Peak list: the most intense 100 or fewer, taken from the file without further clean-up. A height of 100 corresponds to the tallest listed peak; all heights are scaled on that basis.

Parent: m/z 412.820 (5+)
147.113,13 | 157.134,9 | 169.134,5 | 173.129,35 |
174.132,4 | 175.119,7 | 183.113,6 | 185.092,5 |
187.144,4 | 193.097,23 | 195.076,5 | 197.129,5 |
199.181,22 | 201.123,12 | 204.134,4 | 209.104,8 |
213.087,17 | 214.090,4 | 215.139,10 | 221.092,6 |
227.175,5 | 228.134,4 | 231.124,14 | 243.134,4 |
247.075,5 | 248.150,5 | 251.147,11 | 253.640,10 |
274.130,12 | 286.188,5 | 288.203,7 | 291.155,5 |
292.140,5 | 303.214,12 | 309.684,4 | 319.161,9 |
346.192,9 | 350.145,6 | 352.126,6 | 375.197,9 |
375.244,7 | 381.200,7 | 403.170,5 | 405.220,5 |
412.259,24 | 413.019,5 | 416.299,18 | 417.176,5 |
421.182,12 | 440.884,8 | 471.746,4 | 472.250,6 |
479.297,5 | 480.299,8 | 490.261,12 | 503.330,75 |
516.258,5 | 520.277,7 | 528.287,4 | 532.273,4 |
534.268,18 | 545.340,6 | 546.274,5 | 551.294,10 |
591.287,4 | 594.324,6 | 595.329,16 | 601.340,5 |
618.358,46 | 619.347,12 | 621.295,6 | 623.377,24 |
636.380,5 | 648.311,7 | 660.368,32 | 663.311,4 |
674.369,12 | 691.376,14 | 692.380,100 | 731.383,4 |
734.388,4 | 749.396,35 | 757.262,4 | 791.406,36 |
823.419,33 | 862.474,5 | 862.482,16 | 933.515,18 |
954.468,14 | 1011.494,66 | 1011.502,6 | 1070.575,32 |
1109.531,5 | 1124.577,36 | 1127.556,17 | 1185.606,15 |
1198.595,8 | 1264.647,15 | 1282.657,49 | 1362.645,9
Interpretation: (carb)-KHLEINPDHAIMDSLRK (prob. 90%)
Chemical formula: C88H146N28O27S
Explained intensity: 35%
Bond coverage: 12 of 16
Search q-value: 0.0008
Source protein: Histidine kinase/HSP90-like ATPase domain-containing protein (NEMVEDRAFT_v1g178640, A7RJ66)
Location: 626-642
Residues the ladder does not order: K1-E4, I5-N6
Fragment ions:
- 147.113: y1 +K
- 303.214: y2 +R
- 416.299: y3 +L
- 503.330: y4 +S
- 618.358: y5 +D
- 309.684: y5²⁺
- 749.396: y6 +M
- 862.482: y7 +I
- 933.515: y8 +A
- 1070.575: y9 +H
- 1185.606: y10 +D
- 1282.657: y11 +P
- 551.294: b4
- 1127.556: b9
- 1198.595: b10 +A
- 286.188: y2-NH3
- 731.383: y6-H2O
- 1264.647: y11-H2O
- 291.155: b2-H2O
- 292.140: b2-NH3
- 405.220: b3-NH3
- 534.268: b4-NH3
- 381.200: b6-NH3²⁺
- 591.287: b10-NH3²⁺
- 350.145: internal-PDH
- 421.182: internal-PDHA
- 472.250: internal-DSLR

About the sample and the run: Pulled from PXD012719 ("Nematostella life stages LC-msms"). The sample originates from Nematostella vectensis. Protease: trypsin. Run on Q Exactive. The software merged each recognised isotope cluster into one peak at charge 1.